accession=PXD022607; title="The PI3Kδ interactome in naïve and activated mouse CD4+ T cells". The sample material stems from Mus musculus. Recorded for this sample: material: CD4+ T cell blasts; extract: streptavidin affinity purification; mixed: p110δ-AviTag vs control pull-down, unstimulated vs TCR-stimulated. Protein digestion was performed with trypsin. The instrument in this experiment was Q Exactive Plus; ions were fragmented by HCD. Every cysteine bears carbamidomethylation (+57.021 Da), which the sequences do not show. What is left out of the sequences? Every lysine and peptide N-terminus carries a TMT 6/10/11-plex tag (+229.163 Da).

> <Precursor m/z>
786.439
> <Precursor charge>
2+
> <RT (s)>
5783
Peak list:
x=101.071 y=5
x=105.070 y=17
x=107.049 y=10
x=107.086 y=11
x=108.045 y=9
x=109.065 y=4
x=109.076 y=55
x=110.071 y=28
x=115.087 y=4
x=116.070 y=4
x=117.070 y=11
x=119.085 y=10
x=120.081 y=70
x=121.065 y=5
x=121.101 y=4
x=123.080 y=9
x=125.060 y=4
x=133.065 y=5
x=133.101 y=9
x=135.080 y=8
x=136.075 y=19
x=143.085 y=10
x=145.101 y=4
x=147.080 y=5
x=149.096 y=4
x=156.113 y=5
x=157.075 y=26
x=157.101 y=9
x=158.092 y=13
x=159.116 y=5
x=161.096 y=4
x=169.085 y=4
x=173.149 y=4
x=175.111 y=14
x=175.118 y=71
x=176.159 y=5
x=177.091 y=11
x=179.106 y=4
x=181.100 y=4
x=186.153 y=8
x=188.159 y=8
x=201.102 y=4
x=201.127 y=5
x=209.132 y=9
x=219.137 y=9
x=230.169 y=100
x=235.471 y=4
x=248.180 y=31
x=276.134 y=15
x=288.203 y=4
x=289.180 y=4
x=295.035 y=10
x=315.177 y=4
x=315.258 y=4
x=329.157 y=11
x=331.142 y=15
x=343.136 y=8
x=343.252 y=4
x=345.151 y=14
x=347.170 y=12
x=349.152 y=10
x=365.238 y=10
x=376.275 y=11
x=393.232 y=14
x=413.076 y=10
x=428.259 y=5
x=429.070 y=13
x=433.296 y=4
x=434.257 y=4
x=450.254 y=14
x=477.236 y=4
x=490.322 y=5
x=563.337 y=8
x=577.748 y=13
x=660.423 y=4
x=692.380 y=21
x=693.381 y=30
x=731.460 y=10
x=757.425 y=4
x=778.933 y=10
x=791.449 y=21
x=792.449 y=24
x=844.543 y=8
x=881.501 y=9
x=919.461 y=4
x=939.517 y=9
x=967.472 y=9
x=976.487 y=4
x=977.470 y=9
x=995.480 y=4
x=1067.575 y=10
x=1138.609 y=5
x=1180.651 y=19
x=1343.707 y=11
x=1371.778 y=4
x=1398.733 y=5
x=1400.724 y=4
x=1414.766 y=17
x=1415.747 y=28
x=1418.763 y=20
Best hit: YGLEVFQAFLR
Reliability: 99%
Molecular formula: C73[13C]4H115N16[15N]O18 | Theoretical neutral mass: 1570.8711 Da | Matched intensity: 32% | Bonds covered: 7 of 10 | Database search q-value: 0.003 | Species: Mus musculus | Order not fixed by the main ion series: F6-F9
Explained peaks: immonium Q = 101.071; immonium F = 120.081; immonium Y = 136.075; y1-17 = 158.092; y1 = 175.118; tag ion = 230.169; y2 = 288.203; int FQA = 347.170; a1 = 365.238; b1 = 393.232; b2 = 450.254; b3 = 563.337; b4 = 692.380; b5 = 791.449